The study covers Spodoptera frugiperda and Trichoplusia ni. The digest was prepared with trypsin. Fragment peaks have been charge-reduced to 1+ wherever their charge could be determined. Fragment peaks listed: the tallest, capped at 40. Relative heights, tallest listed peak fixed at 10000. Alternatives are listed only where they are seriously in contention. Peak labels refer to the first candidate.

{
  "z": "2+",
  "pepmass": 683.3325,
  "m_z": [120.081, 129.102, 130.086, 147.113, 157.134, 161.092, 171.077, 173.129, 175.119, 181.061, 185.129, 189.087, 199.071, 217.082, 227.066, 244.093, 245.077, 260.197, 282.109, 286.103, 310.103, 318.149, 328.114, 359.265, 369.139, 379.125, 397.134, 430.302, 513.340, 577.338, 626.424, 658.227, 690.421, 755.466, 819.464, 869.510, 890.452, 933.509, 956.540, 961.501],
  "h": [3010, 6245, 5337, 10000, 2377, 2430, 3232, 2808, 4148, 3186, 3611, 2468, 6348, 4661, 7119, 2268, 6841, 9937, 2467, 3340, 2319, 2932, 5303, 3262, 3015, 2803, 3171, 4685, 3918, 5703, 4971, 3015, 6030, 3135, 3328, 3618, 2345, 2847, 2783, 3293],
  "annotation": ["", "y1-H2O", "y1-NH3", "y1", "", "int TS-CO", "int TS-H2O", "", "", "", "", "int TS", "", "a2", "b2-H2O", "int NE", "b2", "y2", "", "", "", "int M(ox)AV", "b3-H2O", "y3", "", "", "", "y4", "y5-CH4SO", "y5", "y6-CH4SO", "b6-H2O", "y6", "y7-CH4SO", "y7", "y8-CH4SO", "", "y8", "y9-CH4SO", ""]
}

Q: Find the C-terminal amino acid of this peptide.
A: Residue: lysine (K).

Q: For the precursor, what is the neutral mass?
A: Take the m/z, subtract 1.00728, multiply what remains by 2, and you get 1364.650 Da.

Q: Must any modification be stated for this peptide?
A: The answer is yes: oxidation on M8.

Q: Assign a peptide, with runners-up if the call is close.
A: EDTSNEIM(ox)AVLK, probability 99%

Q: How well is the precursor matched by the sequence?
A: Calculation gives m/z 683.3319, hence an error of +0.8 ppm.

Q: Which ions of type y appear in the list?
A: y1, y2, y3, y4, y5, y6, y7 and y8.